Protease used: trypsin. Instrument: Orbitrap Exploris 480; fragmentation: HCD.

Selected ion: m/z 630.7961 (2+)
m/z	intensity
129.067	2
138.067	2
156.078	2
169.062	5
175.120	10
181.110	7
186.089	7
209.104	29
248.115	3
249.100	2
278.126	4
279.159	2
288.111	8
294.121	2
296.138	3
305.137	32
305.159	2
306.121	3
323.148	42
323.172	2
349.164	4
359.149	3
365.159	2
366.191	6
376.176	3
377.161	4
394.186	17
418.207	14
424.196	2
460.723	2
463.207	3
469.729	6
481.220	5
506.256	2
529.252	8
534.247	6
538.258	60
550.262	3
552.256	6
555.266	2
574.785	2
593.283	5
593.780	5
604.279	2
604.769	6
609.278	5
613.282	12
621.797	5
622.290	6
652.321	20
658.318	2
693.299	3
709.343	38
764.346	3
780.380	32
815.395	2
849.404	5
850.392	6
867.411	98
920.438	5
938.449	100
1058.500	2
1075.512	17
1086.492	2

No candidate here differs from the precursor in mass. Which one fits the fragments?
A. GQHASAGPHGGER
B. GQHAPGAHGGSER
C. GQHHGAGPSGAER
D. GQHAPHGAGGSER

Final answer: A, GQHASAGPHGGER. The b and y ion matches total 17 for A, 10 for B, 8 for C and 10 for D.

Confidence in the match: very high, 99%
Fragment ions: 129.067 (internal-AG); 169.062 (b2-NH3+); 175.120 (y1+); 181.110 (internal-HA-CO); 186.089 (b2+); 209.104 (internal-HA); 296.138 (b7-H2O++); 306.121 (b3-NH3+); 323.148 (b3+); 349.164 (internal-GPHG); 366.191 (a4+); 376.176 (b4-H2O+); 377.161 (b4-NH3+); 394.186 (b4+); 418.207 (y4+); 424.196 (internal-QHAS); 460.723 (y10-H2O++); 463.207 (b5-H2O+); 469.729 (y10++); 481.220 (b5+); 529.252 (y11-H2O++); 534.247 (b6-H2O+); 538.258 (y11++); 552.256 (b6+); 555.266 (y5+); 593.283 (y12-H2O++); 593.780 (y12-NH3++); 609.278 (b7+); 621.797 (precursor-H2O++); 622.290 (precursor-NH3++); 652.321 (y6+); 709.343 (y7+); 780.380 (y8+); 849.404 (y9-H2O+); 850.392 (y9-NH3+); 867.411 (y9+); 920.438 (y10-H2O+); 938.449 (y10+); 1075.512 (y11+)